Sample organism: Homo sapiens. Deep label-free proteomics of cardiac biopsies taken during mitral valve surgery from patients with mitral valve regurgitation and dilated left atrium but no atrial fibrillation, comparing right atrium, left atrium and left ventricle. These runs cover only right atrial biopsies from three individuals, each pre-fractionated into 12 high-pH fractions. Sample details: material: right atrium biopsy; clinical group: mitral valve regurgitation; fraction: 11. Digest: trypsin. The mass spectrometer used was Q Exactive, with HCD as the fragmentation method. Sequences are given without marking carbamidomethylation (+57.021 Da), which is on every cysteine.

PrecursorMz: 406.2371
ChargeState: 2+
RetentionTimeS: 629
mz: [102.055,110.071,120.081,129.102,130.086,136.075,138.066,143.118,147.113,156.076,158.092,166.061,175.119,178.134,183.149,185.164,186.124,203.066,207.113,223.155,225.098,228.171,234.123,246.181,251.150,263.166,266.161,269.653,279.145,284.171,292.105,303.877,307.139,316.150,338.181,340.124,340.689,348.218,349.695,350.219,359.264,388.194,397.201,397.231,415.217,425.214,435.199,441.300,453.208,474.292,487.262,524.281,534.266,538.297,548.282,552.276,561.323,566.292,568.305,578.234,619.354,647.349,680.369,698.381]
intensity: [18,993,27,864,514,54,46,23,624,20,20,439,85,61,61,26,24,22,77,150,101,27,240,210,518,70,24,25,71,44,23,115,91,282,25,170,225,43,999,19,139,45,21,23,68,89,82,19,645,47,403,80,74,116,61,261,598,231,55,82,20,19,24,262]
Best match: IHSDIVK - firm
Calculated mass: 810.4600 Da | Precursor error: -0.4 ppm | Explained intensity: 74% | Backbone bonds with an ion: 6 of 6 | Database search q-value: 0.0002 | Protein match: Glycogen phosphorylase, liver form (PYGL, P06737) | Location: 459-465 | Precursor neutral mass: 810.460 Da
What each peak is:
110.071,imm(H)
129.102,y1-H2O
130.086,y1-NH3
147.113,y1
203.066,int(SD)
223.155,a2
225.098,int(HS)
228.171,y2-H2O
246.181,y2
251.150,b2
316.150,int(SDI)
338.181,b3
340.124,int(HSD)
340.689,y6-H2O++
349.695,y6++
359.264,y3
397.231,parent-H2O++
415.217,int(SDIV)
425.214,a4
435.199,b4-H2O
453.208,b4
474.292,y4
538.297,a5
548.282,b5-H2O
561.323,y5
566.292,b5
647.349,b6-H2O
680.369,y6-H2O
698.381,y6